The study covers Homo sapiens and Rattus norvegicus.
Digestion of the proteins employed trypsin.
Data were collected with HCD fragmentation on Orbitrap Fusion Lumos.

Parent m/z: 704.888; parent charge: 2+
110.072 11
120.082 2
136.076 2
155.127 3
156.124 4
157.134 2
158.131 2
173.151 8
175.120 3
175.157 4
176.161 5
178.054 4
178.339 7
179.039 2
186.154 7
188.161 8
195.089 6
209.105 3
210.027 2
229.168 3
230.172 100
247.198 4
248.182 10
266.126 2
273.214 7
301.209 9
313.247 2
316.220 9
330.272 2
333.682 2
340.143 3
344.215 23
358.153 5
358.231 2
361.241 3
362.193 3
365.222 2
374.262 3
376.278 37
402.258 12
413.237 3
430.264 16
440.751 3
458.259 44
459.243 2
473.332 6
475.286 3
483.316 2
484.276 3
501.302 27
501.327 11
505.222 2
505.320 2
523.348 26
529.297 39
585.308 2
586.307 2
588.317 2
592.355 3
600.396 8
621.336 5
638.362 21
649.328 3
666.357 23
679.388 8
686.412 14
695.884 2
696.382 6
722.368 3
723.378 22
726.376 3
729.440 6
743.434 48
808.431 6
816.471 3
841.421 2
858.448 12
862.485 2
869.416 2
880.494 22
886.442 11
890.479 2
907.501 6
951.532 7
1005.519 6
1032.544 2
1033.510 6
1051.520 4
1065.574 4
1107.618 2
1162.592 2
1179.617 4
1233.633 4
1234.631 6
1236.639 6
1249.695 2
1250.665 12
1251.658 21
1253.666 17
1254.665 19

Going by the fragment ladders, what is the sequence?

The 2+ precursor ion, m/z 704.888, has neutral mass 1407.761 Da.

Stepping through the y ions from the C-terminus, beginning from water plus a proton (19.018):
y1 376.278: +357.260 = K(+229.16)
y2 523.348: +147.070 = F
y3 686.412: +163.064 = Y
y4 743.434: +57.022 = G
y5 880.494: +137.060 = H
y6 951.532: +71.038 = A
y7 1065.574: +114.042 = N
Difference between MH+ and the last y ion: 343.19 = N with the terminal +229.16

b ladder, starting at 1.007 for a proton, read from the N-terminus:
b1 344.215: +343.208 = N with the terminal +229.16
b2 458.259: +114.044 = N
b3 529.297: +71.038 = A
b4 666.357: +137.060 = H
b5 723.378: +57.021 = G
b6 886.442: +163.064 = Y
b7 1033.510: +147.068 = F
From the end of the b ladder to the whole peptide (MH+, less water): 357.25 = K(+229.16)

The spectrum is assigned to (tmt)-NNAHGYFK(tmt), calculated mass 1407.766 Da.

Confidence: high, 99%
Peaks accounted for: 110.07: H immonium, 120.08: F immonium, 136.08: Y immonium, 195.09: int HG, 209.11: int AH, 230.17: tag ion, 266.13: int AHG, 316.22: a1+, 333.68: b4++, 344.22: b1+, 358.15: int HGY, 362.19: b5++, 376.28: y1+, 430.26: a2+, 440.75: y5++, 458.26: b2+, 501.30: a3+, 505.22: int HGYF, 523.35: y2+, 529.30: b3+, 638.36: a4+, 649.33: b4-NH3+, 666.36: b4+, 686.41: y3+, 695.88: precursor-H2O++, 696.38: precursor-NH3++, 723.38: b5+, 743.43: y4+, 858.45: a6+, 869.42: b6-NH3+, 880.49: y5+, 886.44: b6+, 951.53: y6+, 1005.52: a7+, 1033.51: b7+, 1065.57: y7+
Likely interfering peptide: (tmt)-ATVVESSEK(tmt) [z=2] - 402.26: b2+, 501.33: b3+, 505.32: y2+, 592.36: y3+, 600.40: b4+, 679.39: y4+, 729.44: b5+, 808.43: y5+, 816.47: b6+, 907.50: y6+, 1032.54: b8+, 1107.62: y8+